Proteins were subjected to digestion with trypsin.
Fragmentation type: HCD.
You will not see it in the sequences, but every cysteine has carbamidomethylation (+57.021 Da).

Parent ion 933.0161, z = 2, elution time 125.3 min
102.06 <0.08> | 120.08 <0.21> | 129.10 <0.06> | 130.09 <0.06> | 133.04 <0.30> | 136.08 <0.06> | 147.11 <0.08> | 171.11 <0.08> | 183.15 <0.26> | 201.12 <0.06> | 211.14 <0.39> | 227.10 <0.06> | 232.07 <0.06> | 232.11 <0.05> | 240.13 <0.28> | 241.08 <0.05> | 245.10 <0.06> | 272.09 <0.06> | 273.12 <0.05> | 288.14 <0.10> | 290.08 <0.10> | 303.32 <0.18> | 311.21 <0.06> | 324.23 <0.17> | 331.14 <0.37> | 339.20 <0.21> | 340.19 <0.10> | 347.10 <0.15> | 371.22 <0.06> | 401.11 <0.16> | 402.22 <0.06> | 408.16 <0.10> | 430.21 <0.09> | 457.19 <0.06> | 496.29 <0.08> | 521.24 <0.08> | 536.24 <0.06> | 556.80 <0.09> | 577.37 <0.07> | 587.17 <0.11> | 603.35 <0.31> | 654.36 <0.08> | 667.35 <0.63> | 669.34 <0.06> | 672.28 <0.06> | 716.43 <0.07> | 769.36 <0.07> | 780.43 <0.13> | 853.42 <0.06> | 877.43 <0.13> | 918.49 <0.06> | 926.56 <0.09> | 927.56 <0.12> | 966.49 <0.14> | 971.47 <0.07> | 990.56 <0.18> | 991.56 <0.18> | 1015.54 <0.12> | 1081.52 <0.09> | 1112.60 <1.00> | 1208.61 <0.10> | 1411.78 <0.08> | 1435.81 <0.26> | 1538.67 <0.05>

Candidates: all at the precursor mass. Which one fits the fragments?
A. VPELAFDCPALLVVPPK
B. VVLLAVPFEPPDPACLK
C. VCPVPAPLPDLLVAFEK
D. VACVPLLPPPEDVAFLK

Option D. Looking at matched b and y ions, we get 1 for A, 1 for B, 1 for C and 10 for D.

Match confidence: firm, 99%
Fragment assignments:
1112.60  y10
331.14  b3
133.04  imm. C(cam)
1435.81  y13
120.08  imm. F
324.23  internal PLL
1015.54  y9
556.80  y10(2+)
430.21  b4
102.06  imm. E
147.11  y1
171.11  b2
577.37  y5
918.49  y8
129.10  y1-18
130.09  y1-17
402.22  a4